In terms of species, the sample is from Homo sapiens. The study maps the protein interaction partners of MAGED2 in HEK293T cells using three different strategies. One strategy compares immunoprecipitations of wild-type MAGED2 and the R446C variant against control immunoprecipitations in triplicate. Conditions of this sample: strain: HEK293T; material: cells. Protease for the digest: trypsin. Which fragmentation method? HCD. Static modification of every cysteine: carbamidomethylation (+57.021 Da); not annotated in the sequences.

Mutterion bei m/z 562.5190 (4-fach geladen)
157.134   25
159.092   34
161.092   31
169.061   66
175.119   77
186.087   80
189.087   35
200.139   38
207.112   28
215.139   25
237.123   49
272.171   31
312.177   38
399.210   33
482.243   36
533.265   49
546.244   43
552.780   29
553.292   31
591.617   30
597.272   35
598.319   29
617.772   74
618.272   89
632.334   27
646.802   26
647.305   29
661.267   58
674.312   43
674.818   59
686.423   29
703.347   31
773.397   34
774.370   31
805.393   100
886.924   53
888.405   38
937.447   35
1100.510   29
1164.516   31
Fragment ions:
175.119 → y1
312.177 → y2
399.210 → y3
546.244 → y4
661.267 → y5
888.405 → y7
1164.516 → y9
646.802 → y10++
703.347 → y11++
805.393 → y13++
886.924 → y14++
591.617 → y14+++
937.447 → y15++
186.087 → b2
482.243 → y4-CH4SO
597.272 → y5-CH4SO
1100.510 → y9-CH4SO
773.397 → y13-CH4SO++
169.061 → b2-NH3
533.265 → b10-H2O++
161.092 → internal TS-CO
189.087 → internal TS
647.305 → y10++ M+1
Possible sequences:
* GQTSTYGFLKFENLDM[Oxidation]SHR (confidence 99%)
PTMs: oxidation on M16; Calculated mass: 2246.0426 Da; Matched intensity: 60%; Bond coverage: 13 of 18; Measured neutral mass: 2246.047 Da